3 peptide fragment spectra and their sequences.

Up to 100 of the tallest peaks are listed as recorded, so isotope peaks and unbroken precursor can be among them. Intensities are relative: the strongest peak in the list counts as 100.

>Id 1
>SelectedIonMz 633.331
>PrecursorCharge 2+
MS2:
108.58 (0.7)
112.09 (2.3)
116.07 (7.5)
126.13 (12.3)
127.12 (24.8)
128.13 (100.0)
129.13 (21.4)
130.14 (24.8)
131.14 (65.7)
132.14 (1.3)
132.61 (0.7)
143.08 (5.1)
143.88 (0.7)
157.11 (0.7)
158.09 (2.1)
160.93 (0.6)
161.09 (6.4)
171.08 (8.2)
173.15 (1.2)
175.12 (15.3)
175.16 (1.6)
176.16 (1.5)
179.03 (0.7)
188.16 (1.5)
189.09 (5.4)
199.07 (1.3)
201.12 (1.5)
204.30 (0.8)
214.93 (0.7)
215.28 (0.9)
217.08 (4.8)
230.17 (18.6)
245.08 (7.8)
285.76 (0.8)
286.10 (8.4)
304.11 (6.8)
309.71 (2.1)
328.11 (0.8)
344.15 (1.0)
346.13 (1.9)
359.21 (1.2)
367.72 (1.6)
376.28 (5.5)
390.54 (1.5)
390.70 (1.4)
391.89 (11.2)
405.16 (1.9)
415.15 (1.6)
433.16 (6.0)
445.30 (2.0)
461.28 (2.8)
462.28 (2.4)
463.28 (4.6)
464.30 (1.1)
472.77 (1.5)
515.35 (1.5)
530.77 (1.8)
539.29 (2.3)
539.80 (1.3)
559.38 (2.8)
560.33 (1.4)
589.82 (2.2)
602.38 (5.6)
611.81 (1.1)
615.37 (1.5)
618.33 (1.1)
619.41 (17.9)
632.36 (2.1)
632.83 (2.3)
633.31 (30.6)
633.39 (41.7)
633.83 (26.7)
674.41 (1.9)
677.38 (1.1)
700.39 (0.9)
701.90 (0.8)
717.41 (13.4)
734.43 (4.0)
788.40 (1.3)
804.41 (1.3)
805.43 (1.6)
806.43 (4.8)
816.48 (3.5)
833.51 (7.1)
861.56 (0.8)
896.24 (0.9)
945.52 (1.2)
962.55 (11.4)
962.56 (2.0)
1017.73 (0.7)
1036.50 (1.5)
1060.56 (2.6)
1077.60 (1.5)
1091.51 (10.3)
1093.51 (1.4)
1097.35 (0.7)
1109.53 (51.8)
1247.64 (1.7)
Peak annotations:
- y1 +R, 175.12
- y3 +SK[TMT6plex], 619.41
- y4 +D, 734.43
- y4²⁺, 367.72
- y5 +V, 833.51
- y6 +E, 962.55
- y7²⁺ +D, 539.29
- y8²⁺ +T, 589.82
- b2 +ST, 189.09
- b3 +D, 304.11
- b4 +E, 433.16
- y1-NH3, 158.09
- y2-NH3, 515.35
- y3-NH3, 602.38
- y4-NH3, 717.41
- y4-NH3²⁺, 359.21
- y5-NH3, 816.48
- y6-NH3, 945.52
- y6-H2O²⁺, 472.77
- y7-NH3, 1060.56
- y7-NH3²⁺, 530.77
- b2-H2O, 171.08
- b3-H2O, 286.10
- b4-H2O, 415.15
- a2, 161.09
- a4, 405.16
- int(TD-H2O), 199.07
- int(TD), 217.08
- int(DE), 245.08
- int(DEV), 344.15
- int(TDE), 346.13
- int(SK[TMT6plex]), 445.30
- imm(R-NH3), 112.09
- intact tag, 230.17
- tag reporter, 126.13
- tag reporter, 127.12
- tag reporter, 128.13
- tag reporter, 129.13
- tag reporter, 130.14
- tag reporter, 131.14
- tag reporter 13C, 132.14
Top candidate: STDEVDSK[TMT6plex]R
Match confidence: high
Modified residues: a TMT 6/10/11-plex tag on K8; Chemical formula: C48[13C]4H89N14[15N]O21; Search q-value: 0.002; Species: Mus musculus; Measured neutral mass: 1264.647 Da

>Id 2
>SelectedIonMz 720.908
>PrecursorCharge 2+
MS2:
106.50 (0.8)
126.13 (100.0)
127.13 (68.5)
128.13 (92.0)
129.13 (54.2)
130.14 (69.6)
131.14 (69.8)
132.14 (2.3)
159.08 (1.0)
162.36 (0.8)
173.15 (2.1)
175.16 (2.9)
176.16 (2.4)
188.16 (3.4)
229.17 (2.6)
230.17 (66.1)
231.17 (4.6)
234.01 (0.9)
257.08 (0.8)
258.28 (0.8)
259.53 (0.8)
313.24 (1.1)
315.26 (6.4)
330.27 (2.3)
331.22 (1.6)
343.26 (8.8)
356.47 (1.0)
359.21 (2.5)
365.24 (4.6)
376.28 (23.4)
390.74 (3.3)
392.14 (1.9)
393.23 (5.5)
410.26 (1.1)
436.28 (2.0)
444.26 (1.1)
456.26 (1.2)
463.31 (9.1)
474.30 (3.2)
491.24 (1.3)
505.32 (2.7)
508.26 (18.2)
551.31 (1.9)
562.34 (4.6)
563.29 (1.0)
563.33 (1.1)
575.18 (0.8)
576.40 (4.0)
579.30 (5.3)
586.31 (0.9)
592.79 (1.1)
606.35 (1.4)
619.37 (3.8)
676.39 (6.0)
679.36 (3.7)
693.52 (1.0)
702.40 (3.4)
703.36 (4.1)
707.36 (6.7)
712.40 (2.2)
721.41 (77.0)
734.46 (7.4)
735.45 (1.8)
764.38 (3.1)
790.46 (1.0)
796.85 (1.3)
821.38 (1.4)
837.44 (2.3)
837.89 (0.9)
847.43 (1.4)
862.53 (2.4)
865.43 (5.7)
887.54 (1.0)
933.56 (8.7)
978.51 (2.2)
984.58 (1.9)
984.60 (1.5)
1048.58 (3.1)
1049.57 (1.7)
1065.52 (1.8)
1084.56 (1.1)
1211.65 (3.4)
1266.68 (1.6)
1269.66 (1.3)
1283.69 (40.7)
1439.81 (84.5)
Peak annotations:
- y1 +K[TMT6plex], 376.28
- y2 +S, 463.31
- y3 +L, 576.40
- y5 +GT, 734.46
- y6 +Q, 862.53
- y7 +A, 933.56
- y8 +D, 1048.58
- b1 +[TMT6plex]-Y, 393.23
- b2 +D, 508.26
- b3 +A, 579.30
- b4 +Q, 707.36
- b5 +G, 764.38
- b6 +T, 865.43
- b7 +L, 978.51
- b6-H2O, 847.43
- a1, 365.24
- a3, 551.31
- a4, 679.36
- a6, 837.44
- precursor-NH3²⁺, 712.40
- intact tag, 230.17
- tag reporter, 126.13
- tag reporter, 127.13
- tag reporter, 128.13
- tag reporter, 129.13
- tag reporter, 130.14
- tag reporter, 131.14
- tag reporter 13C, 132.14
- intact tag 13C, 231.17
Top candidate: [TMT6plex]-YDAQGTLSK[TMT6plex]
Match confidence: high
Modified residues: a TMT 6/10/11-plex tag on the N-terminus and a TMT 6/10/11-plex tag on K9; Chemical formula: C58[13C]8H107N13[15N]2O20; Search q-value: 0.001; Measured neutral mass: 1439.801 Da

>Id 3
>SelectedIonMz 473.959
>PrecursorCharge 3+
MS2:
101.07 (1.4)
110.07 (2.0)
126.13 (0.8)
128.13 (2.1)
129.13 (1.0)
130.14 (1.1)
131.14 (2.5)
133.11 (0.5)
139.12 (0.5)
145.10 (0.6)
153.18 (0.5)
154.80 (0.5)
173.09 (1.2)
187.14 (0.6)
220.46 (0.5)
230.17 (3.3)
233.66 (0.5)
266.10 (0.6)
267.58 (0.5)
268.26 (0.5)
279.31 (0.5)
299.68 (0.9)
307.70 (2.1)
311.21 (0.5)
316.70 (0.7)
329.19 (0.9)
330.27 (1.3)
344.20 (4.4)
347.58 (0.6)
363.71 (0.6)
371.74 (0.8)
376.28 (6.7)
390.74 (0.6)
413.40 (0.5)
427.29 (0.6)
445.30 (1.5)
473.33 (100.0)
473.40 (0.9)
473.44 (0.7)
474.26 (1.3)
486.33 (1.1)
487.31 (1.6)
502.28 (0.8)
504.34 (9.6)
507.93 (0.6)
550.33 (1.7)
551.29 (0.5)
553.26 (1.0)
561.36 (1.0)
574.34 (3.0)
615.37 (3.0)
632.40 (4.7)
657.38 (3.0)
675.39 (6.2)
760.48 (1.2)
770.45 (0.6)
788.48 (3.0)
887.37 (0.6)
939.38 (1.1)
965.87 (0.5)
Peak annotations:
- y1 +K[TMT6plex], 376.28
- y2 +Q, 504.34
- y3 +Q, 632.40
- y3²⁺, 316.70
- b2 +K[TMT6plex]S, 445.30
- b3 +E, 574.34
- b4 +T, 675.39
- b5 +L, 788.48
- y2-H2O, 486.33
- y2-NH3, 487.31
- y3-NH3, 615.37
- b2-H2O, 427.29
- b4-H2O, 657.38
- b4-H2O²⁺, 329.19
- a1, 330.27
- a5, 760.48
- imm(Q), 101.07
- intact tag, 230.17
- tag reporter, 126.13
- tag reporter, 128.13
- tag reporter, 129.13
- tag reporter, 130.14
- tag reporter, 131.14
Top candidate: K[TMT6plex]SETLQQK[TMT6plex]
Match confidence: fairly high
Other possibilities: [TMT6plex]-KSETLQQK[TMT6plex] (very low)
Same sequence; the site is what is uncertain.
Modified residues: a TMT 6/10/11-plex tag on K1 and a TMT 6/10/11-plex tag on K8; Chemical formula: C56[13C]8H112N14[15N]2O19; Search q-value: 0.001; Species: Mus musculus; Measured neutral mass: 1418.855 Da

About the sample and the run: The sample was taken from Mus musculus. Digested with trypsin. Spectra from LTQ Orbitrap Velos. Charge deconvolution was applied to those fragments whose charge was readable.